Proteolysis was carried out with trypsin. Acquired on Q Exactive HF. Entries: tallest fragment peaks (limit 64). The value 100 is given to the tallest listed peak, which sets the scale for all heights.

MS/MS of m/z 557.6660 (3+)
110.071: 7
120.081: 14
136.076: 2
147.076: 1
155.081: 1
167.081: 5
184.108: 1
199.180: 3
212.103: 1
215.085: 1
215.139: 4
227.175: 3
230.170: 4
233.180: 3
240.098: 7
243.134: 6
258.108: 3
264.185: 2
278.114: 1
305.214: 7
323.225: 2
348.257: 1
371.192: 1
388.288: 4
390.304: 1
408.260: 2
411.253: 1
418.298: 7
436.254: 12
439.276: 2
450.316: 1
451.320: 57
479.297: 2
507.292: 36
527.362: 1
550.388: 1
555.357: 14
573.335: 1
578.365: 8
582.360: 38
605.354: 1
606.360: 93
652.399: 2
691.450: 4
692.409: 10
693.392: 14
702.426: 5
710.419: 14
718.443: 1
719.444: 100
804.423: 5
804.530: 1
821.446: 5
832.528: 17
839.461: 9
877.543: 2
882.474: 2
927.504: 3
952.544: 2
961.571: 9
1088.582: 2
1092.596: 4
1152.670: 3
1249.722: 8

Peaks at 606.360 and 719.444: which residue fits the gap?
The residue mass of leucine or isoleucine (L/I) is 113.084, which matches the gap of 113.084.

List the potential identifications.
1. [TMTpro]-MAVLLEQMK[TMTpro]	99%

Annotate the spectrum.
719.444 b4 | 606.360 b3 | 451.320 y1 | 582.360 y2 | 507.292 b2 | 832.528 b5 | 693.392 y3-17 | 710.419 y3 | 436.254 b1 | 692.409 y3-18 | 839.461 y4 | 961.571 b6 | 578.365 a3 | 240.098 internal EQ-18 | 305.214 intact tag | 243.134 internal LE | 821.446 y4-18 | 691.450 a4 | 215.139 internal LE-28 | 199.180 internal LL-28 | 258.108 internal EQ | 227.175 internal LL | 479.297 a2 | 952.544 y5 | 408.260 a1 | 804.530 a5 | 371.192 internal LEQ

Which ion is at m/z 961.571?
The identity of the m/z 961.571 peak is b6: the first 6 residues (MAVLLE), charge 1+.

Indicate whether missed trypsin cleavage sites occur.
Missed cleavages: none.

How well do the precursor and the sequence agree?
The calculated value is m/z 557.6658, and the resulting error is +0.3 ppm.